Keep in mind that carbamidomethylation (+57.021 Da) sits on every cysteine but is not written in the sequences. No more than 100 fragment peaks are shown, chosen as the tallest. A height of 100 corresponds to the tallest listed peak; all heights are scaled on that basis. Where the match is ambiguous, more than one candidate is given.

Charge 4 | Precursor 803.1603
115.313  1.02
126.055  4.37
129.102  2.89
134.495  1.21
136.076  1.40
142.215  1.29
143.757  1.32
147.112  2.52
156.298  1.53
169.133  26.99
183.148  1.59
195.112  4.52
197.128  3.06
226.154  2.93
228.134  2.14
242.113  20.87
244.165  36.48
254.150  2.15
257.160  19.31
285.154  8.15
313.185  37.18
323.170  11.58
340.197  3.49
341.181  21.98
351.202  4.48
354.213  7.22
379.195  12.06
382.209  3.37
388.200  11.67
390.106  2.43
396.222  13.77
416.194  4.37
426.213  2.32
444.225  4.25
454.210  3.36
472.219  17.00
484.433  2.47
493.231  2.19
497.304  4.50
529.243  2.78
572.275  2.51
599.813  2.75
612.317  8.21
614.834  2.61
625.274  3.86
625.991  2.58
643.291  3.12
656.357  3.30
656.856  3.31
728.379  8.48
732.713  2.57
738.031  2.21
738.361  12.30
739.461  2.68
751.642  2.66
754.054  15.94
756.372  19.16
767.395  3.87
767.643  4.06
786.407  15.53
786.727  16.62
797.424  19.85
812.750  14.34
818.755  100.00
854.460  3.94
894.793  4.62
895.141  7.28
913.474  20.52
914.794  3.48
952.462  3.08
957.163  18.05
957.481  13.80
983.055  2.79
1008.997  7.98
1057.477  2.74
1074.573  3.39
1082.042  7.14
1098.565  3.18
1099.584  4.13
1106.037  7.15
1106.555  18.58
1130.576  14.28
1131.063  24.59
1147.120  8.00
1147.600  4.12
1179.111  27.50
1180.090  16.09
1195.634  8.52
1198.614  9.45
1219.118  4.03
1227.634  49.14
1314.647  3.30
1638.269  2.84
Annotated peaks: y(1)-H2O 129.102; y(1) 147.112; internal PV-CO 169.133; internal PP 195.112; internal PV 197.128; y(2)-H2O 226.154; internal GGL 228.134; b(3) 242.113; y(2) 244.165; internal GPV 254.150; internal GGGL 285.154; a(4) 313.185; b(4)-H2O 323.170; b(4) 341.181; internal GPVP 351.202; a(5) 444.225; b(5)-H2O 454.210; b(5) 472.219; y(5) 497.304; b(6) 529.243; y(11)++ 599.813; b(8)-H2O 625.274; b(8) 643.291; y(12)++ 656.357; y(12)++ isotope 656.856; a(9) 728.379; b(9)-H2O 738.361; y(20)+++ 754.054; b(9) 756.372; y(21)+++ 786.407; y(22)+++ 818.755; y(8) 854.460; y(26)+++ 913.474; y(27)+++ 957.163; y(19)++ 1082.042; y(20)++ 1130.576; y(21)++ 1179.111; y(22)-CH4SO++ 1195.634; y(11) 1198.614; y(22)-NH3++ 1219.118; y(22)++ 1227.634
Assignment: SGPVMGGGLPPPPIKHNM(+15.99)DIGTWDNKGPVPK (confidence 99%)
PTMs: oxidation on M18 | Calculated mass: 3208.6162 Da | Mass error: -1.3 ppm | Cleavages seen: 15 of 30 | Taxon: Homo sapiens | Measured neutral mass: 3208.612 Da | Residues whose order the peaks leave open: S1-P3, P13-D19, G21-W23, D24-K26, G27-V29

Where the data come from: The sample was obtained from Homo sapiens. The sample was digested using trypsin. Fragmented using HCD.